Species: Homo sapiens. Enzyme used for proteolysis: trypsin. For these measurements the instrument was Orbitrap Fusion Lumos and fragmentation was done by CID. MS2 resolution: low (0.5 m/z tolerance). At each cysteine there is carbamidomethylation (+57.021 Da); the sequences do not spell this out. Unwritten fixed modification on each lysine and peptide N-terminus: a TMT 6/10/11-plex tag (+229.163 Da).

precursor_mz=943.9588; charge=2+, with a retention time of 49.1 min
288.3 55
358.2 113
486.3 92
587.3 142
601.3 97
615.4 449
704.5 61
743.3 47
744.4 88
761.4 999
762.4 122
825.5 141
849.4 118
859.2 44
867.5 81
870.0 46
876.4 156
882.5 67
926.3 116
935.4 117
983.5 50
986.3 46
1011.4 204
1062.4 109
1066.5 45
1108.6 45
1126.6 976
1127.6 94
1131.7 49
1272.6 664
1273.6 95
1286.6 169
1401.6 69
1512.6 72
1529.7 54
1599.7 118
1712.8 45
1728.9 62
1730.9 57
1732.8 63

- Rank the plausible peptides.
  QQEPLGEDCPSELR
Confidence: firm, 99%

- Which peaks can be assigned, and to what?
  y(6)	761.4
b(8)	1126.6
y(11)	1272.6
b(3)	615.4
b(7)	1011.4
b(9)	1286.6
y(7)	876.4
a(3)	587.3
b(5)	825.5
y(6)+i	762.4
b(12)	1599.7
b(1)	358.2
y(9)	1062.4
y(5)	601.3
y(11)+i	1273.6
b(8)+i	1127.6
b(2)	486.3
y(6)-NH3	744.4
y(13)-NH3	1512.6
y(12)	1401.6
b(6)	882.5
y(2)	288.3
y(13)	1529.7
a(7)	983.5
y(6)-H2O	743.3
b(8)-H2O	1108.6
b(13)	1712.8
y(7)-NH3	859.2

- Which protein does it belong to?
  Mixed lineage kinase domain-like protein (MLKL, Q8NB16), residues 429 to 442.

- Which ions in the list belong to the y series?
  y2, y5, y6, y7, y9, y11, y12 and y13.

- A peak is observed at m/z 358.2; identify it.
  At m/z 358.2: b(1), corresponding to the first residue (Q), charge 1+.